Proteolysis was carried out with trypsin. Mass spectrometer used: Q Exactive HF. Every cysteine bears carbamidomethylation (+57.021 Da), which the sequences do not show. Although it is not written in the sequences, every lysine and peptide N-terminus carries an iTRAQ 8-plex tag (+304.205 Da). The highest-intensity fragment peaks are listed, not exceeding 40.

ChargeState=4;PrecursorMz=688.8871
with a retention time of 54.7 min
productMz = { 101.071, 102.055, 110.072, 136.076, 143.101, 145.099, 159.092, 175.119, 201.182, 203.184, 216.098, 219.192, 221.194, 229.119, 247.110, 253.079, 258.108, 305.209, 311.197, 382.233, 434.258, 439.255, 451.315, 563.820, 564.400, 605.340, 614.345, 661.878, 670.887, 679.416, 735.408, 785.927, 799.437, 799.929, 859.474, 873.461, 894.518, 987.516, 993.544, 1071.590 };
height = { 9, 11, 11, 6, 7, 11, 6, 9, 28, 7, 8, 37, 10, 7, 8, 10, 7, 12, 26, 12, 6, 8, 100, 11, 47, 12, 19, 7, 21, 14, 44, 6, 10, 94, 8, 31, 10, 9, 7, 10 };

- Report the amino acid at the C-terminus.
  Lysine, symbol K.

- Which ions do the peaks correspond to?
  101.071 = Imm-Q, 102.055 = Imm-E, 216.098 = SQ internal, 229.119 = LD internal, 305.209 = whole tag, 451.315 = y1, 563.820 = b4 2+, 564.400 = y2, 605.340 = b5-H2O 2+, 614.345 = b5 2+, 661.878 = b6-H2O 2+, 670.887 = b6 2+, 735.408 = b7 2+, 799.929 = b8 2+, 873.461 = b9 2+, 894.518 = y5, 987.516 = b11 2+

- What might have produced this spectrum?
  KEMETLEEFLDSQLK (confident)

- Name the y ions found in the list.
  y1, y2 and y5.

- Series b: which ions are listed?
  b4, b5, b6, b7, b8, b9 and b11.